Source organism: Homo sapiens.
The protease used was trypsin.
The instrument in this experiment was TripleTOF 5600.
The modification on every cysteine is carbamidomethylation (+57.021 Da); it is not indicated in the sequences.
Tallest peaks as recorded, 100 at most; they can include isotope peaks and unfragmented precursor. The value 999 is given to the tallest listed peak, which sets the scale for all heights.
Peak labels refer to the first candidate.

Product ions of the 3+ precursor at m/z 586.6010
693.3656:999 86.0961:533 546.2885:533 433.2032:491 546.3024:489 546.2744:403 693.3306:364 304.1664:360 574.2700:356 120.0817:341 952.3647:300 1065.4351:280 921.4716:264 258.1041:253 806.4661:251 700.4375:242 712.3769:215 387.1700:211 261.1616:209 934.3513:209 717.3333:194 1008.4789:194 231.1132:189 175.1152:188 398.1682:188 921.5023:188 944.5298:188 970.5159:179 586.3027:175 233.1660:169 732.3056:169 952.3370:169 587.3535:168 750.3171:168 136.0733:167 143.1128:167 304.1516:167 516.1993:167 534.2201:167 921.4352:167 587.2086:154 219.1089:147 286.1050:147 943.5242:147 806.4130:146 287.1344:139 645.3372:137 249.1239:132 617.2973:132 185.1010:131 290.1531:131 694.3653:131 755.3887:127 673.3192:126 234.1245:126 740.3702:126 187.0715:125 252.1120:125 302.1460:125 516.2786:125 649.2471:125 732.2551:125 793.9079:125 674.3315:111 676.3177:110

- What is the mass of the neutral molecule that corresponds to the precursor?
  Evaluating 3 × (m/z − 1.00728) gives 1756.781 Da.

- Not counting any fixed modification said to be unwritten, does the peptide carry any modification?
  No modification to report.

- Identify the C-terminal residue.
  It is arginine (R).

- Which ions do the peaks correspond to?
  86.0961	Imm-L/I
120.0817	Imm-F
187.0715	internal GE
233.1660	internal LF-CO
249.1239	a2
261.1616	internal LF
287.1344	y2-NH3
304.1664	y2
387.1700	b4-H2O
433.2032	y3
516.1993	b5-H2O
534.2201	b5
546.2744	y9-H2O++
546.2885	y4
649.2471	b6
676.3177	y5-NH3
693.3656	y5
694.3653	y5 isotope
921.4716	y7
934.3513	b9-H2O
952.3647	b9
1065.4351	b10

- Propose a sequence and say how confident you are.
  EFAGEDTSDLFLEER
How sure: high

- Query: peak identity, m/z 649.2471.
  The ion b6 gives the peak at m/z 649.2471; it corresponds to the first 6 residues (EFAGED), charge 1+.

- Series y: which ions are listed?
  y2, y3, y4, y5 and y7.

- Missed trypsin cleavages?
  Count: 0.

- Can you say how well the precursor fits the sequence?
  The calculated m/z is 586.6003, so the error is +1.1 ppm.